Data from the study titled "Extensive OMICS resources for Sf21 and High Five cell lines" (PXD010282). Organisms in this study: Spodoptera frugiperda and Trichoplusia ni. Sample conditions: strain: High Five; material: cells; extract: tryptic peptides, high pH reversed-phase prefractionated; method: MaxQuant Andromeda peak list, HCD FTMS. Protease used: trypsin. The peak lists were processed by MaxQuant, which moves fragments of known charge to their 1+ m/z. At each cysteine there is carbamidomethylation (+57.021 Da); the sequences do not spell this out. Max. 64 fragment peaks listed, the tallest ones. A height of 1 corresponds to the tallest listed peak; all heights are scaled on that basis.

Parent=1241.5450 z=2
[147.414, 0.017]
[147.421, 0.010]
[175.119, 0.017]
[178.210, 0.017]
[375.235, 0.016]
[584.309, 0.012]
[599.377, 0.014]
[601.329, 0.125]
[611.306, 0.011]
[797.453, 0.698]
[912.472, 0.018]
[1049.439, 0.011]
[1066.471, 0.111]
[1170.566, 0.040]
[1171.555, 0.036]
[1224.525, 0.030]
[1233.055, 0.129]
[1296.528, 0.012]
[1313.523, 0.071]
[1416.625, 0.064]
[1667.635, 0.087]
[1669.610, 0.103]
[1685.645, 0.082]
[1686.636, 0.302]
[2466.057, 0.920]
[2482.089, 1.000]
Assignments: {"y1": 175.119, "y3": 375.235, "y5-NH3": 584.309, "y5": 601.329, "y7": 797.453, "y8": 912.472, "y19++": 1049.439, "b10": 1066.471, "y10": 1170.566, "parent-NH3++": 1233.055, "y12": 1416.625, "b15-H2O": 1667.635, "b15": 1685.645, "parent": 2482.089}
First choice: QQQTAAAVMDMDEEDPVPEISR with a sodium ion in place of a proton (+21.982 Da) (unlocalised)
Match probability: 40%
Not ruled out: none